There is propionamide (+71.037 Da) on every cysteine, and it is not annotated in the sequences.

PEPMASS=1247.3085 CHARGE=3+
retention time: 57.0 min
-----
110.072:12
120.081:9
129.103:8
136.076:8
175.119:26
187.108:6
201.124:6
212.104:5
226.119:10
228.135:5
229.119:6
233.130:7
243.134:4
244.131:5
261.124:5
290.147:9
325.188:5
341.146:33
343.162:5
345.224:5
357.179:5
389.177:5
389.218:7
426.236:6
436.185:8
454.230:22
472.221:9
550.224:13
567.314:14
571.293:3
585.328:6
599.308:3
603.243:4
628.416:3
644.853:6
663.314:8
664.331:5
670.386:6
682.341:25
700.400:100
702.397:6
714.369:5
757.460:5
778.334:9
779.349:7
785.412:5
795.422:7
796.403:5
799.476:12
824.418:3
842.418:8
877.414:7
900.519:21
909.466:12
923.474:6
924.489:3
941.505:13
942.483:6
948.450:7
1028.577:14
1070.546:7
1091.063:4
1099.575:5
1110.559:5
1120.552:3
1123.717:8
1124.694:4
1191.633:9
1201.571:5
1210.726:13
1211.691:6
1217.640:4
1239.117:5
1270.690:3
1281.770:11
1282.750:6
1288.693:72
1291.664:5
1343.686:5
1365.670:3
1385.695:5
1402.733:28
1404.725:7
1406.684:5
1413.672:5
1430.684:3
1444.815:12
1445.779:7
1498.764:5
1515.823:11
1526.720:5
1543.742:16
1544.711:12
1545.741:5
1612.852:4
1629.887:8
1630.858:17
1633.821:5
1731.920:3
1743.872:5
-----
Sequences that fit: {"GVSVEIEQVEMDNLPQDLIDLNPYQTVPTLVDR": "highly likely"}
Modifications: none
Error: +10.0 ppm
Explained intensity: 64%
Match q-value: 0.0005
Order taken from the database: G1-S3, V4-I6, D12-L14, P15-I19, P28-L30
Annotated peaks: 129.103 [a2]; 136.076 [imm(Y)]; 175.119 [y1]; 187.108 [int. VS]; 201.124 [int. TV]; 212.104 [int. NP]; 226.119 [b3-H2O]; 228.135 [int. QV]; 229.119 [int. VE]; 233.130 [int. PY-CO]; 243.134 [int. EI]; 244.131 [b3]; 261.124 [int. PY]; 290.147 [y2]; 325.188 [b4-H2O]; 341.146 [int. PQD]; 343.162 [int. DNL]; 357.179 [int. EQV]; 389.218 [y3]; 426.236 [int. QTVP]; 454.230 [b5-H2O]; 567.314 [b6-H2O]; 585.328 [b6]; 644.853 [y11^2+]; 682.341 [int. PQDLID]; 700.400 [y6]; 714.369 [b7]; 799.476 [y7]; 824.418 [b8-H2O]; 842.418 [b8]; 900.519 [y8]; 923.474 [b9-H2O]; 941.505 [b9]; 1028.577 [y9]; 1070.546 [b10]; 1191.633 [y10]; 1201.571 [b11]; 1270.690 [y11-H2O]; 1288.693 [y11]; 1385.695 [y12-NH3]; 1402.733 [y12]; 1515.823 [y13]; 1526.720 [b14-NH3]; 1543.742 [b14]; 1612.852 [y14-H2O]; 1630.858 [y14]

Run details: Peptides were generated by digestion with trypsin. Analysis was carried out on Q Exactive.